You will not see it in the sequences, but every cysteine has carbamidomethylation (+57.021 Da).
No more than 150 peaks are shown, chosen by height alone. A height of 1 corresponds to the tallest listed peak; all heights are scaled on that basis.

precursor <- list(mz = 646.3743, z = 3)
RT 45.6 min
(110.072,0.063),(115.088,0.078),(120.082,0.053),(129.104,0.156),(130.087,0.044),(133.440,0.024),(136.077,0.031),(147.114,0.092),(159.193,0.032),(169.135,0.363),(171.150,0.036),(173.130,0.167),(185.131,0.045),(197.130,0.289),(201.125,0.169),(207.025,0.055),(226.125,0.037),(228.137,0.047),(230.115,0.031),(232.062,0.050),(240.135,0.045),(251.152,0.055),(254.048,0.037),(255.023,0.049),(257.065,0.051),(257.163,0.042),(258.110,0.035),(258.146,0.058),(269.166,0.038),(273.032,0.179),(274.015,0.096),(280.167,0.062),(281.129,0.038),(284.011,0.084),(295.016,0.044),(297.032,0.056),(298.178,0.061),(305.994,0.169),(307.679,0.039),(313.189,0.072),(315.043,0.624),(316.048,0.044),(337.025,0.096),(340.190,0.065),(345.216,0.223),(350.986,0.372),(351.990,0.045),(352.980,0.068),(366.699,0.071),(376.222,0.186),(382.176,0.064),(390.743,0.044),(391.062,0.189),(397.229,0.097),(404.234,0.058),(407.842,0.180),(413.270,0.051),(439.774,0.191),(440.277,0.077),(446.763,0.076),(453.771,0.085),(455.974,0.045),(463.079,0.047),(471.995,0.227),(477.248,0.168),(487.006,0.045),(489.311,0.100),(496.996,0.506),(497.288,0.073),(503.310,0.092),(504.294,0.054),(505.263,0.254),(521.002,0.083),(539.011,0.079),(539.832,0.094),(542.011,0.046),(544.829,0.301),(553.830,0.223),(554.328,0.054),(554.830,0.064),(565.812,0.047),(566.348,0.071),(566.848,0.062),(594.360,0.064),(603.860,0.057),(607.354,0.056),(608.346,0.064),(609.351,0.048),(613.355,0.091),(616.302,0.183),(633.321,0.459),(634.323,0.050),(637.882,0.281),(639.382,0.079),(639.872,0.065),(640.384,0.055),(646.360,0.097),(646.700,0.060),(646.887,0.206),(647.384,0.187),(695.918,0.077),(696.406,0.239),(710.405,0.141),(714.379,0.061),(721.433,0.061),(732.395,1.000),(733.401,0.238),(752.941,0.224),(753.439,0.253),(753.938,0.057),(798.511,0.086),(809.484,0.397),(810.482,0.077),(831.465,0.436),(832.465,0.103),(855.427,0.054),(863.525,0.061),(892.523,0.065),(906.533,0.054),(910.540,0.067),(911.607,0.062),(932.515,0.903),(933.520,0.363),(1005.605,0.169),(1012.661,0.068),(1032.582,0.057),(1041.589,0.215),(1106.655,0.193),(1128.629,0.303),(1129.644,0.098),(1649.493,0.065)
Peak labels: 147.114 -> y1, 376.222 -> y3, 505.263 -> y4, 633.321 -> y5, 732.395 -> y6, 366.699 -> y6++, 831.465 -> y7, 932.515 -> y8, 1128.629 -> y10, 613.355 -> y16+++, 197.130 -> b2, 696.406 -> b6, 809.484 -> b7, 906.533 -> b8, 453.771 -> b8++, 1005.605 -> b9, 503.310 -> b9++, 1106.655 -> b10, 553.830 -> b10++, 129.104 -> y1-H2O, 130.087 -> y1-NH3, 257.163 -> y2-H2O, 258.146 -> y2-NH3, 616.302 -> y5-NH3, 714.379 -> y6-H2O, 340.190 -> b6-NH3++, 544.829 -> b10-H2O++, 594.360 -> b11-H2O++, 169.135 -> a2, 173.130 -> VT-CO internal, 201.125 -> VT internal, 228.137 -> VQ internal, 230.115 -> TQ internal, 258.110 -> QE internal, 280.167 -> PVT-H2O internal, 298.178 -> PVT internal, 554.328 -> b10++ isotope, 554.830 -> b10++ 2nd isotope, 634.323 -> y5 isotope, 733.401 -> y6 isotope, 810.482 -> b7 isotope, 832.465 -> y7 isotope, 933.520 -> y8 isotope
Peptide call: VPLEKEIPVTVVQETQK
P(correct): 0.99
Precursor error: +6.7 ppm
Bond coverage: 12 of 16
From protein: Sentrin-specific protease 1 (SENP1, Q9P0U3)
Protein positions: 392-408
Order not fixed by the main ion series: L3-E6, T15-Q16

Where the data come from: The sample was prepared from Homo sapiens. Proteins were cut into peptides with trypsin. How were the ions fragmented? By HCD.